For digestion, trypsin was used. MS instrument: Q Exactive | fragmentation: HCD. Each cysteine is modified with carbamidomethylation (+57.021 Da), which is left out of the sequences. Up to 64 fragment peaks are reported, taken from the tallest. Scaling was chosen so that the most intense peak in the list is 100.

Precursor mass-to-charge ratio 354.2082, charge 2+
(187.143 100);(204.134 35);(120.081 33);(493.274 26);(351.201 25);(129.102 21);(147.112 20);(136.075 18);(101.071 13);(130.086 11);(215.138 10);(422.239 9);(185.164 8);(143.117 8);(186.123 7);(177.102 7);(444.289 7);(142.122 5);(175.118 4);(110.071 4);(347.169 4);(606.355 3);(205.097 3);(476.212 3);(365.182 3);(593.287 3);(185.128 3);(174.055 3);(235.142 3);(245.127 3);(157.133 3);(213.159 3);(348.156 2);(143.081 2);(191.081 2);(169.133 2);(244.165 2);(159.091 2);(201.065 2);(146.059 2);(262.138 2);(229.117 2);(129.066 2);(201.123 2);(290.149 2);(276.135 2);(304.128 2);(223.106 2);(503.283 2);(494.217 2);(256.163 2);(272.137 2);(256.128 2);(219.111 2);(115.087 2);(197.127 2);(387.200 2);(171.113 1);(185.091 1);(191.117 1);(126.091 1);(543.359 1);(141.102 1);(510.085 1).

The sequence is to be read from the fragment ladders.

At charge 2+, a precursor m/z of 354.2082 gives a neutral mass of 706.402 Da.

Here is the y series, read from the C-terminus and starting from water plus a proton (19.018):
y1 147.112: +128.094 = K
y2 204.134: +57.022 = G
y3 351.201: +147.067 = F
y4 422.239: +71.038 = A
y5 493.274: +71.035 = A
y6 606.355: +113.081 = L/I
Subtracting the last y ion from MH+: 101.05 = T

TLAAFGK is the matched peptide, and its calculated mass is 706.401 Da. Telling L from I takes more than these masses.

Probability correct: 99%
Annotated peaks: a2 187.143, y2 204.134, imm F 120.081, y5 493.274, y3 351.201, y1-18 129.102, y1 147.112, y1-17 130.086, b2 215.138, y4 422.239, y2-18 186.123, internal FG-28 177.102, internal AAFG 347.169, y6 606.355, internal FG 205.097, internal LA 185.128, internal LA-28 157.133, internal AA 143.081, internal AAF 290.149, internal AFG 276.135, internal LAA 256.163, internal AF 219.111, internal AA-28 115.087, b2-18 197.127, internal AF-28 191.117